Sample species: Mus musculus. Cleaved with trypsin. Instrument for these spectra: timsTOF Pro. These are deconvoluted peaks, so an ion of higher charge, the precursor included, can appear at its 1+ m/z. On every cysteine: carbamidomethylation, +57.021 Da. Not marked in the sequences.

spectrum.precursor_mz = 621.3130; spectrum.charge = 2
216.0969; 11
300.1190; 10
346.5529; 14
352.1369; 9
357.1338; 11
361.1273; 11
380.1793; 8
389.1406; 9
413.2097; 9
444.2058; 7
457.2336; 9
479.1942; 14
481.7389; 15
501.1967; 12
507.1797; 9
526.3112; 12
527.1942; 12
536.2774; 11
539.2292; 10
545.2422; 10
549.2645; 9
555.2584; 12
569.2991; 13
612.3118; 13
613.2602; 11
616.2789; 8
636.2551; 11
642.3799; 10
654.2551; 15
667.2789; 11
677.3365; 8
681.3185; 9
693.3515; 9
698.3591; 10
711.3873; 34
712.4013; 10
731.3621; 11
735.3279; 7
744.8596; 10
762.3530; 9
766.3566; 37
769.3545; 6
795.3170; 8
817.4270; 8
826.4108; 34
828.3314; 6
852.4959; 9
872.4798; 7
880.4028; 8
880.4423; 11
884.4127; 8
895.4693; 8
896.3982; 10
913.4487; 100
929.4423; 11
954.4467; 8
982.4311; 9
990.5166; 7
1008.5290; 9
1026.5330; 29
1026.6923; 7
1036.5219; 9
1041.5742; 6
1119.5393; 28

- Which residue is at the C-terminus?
  K (lysine).

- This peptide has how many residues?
  Its length is 10 residues.

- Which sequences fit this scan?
  SQLSDWQHLK
Confidence in the match: 99%

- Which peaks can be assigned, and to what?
  y_7 at 913.45 | y_5 at 711.39 | y_6 at 826.41 | y_8 at 1026.53 | prec-H2O²⁺ at 612.31 | b_2 at 216.10 | y_8-H2O at 1008.53 | b_8 at 982.43 | y_7²⁺ at 457.23 | SDW internal at 389.14 | QLSD internal at 444.21